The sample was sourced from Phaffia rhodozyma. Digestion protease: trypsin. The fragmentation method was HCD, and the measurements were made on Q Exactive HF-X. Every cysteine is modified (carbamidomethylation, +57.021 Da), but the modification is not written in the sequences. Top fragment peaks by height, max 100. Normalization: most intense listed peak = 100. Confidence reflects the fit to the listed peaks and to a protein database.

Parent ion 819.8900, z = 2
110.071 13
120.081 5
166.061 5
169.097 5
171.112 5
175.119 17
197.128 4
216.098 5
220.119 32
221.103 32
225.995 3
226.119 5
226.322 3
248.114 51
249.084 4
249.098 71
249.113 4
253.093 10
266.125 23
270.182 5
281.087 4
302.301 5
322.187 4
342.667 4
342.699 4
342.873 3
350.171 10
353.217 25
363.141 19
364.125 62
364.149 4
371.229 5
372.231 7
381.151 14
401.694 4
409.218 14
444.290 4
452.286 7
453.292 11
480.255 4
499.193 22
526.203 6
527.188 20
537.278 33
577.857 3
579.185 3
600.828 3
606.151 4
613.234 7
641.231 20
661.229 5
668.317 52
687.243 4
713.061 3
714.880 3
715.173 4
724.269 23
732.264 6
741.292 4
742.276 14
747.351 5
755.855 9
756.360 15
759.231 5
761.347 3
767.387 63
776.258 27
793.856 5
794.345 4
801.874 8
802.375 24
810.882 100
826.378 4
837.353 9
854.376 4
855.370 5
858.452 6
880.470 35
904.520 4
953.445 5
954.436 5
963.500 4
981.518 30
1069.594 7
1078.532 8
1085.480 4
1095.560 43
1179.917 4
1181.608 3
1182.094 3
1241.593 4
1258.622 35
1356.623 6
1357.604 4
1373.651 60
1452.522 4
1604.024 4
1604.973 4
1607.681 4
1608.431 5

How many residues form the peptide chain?
It contains 14 residues.

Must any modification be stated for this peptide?
No modification to report.

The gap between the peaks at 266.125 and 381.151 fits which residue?
The residue matching the gap of 115.026 is aspartate (D), residue mass 115.027.

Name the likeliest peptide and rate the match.
QHDYNTIVMGASFR
Certainty: confident
Alternatives: none close

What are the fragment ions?
prec-H2O++: 810.882
b2-NH3+: 249.098
y7+: 767.387
b3-NH3+: 364.125
y12+: 1373.651
y6+: 668.317
b2-H2O+: 248.114
y10+: 1095.560
y8+: 880.470
y11+: 1258.622
y5+: 537.278
y9+: 981.518
b2+: 266.125
b4-NH3+: 527.188
b5-NH3+: 641.231
b3-H2O+: 363.141
y1+: 175.119
y13++ isotope: 756.360
b3+: 381.151
b6-NH3+: 742.276
y3+: 409.218
imm H: 110.071
internal-HD: 253.093
y13++: 755.855
y10-NH3+: 1078.532
b4-H2O+: 526.203
y12-NH3+: 1356.623
b8-NH3+: 954.436
imm F: 120.081
internal-NT: 216.098
b8-H2O+: 953.445
y13-NH3++: 747.351
y2+: 322.187
y4+: 480.255
y11-NH3+: 1241.593
b7-H2O+: 854.376
b6-H2O+: 741.292
y9-H2O+: 963.500
b9-NH3+: 1085.480

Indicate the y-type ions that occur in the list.
y1, y2, y3, y4, y5, y6, y7, y8, y9, y10, y11, y12 and y13.

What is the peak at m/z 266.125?
At m/z 266.125 the ion is b2+, which denotes the first 2 residues (QH), charge 1+.

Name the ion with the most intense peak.
Identity of m/z 810.882: prec-H2O++ - the whole peptide after loss of water.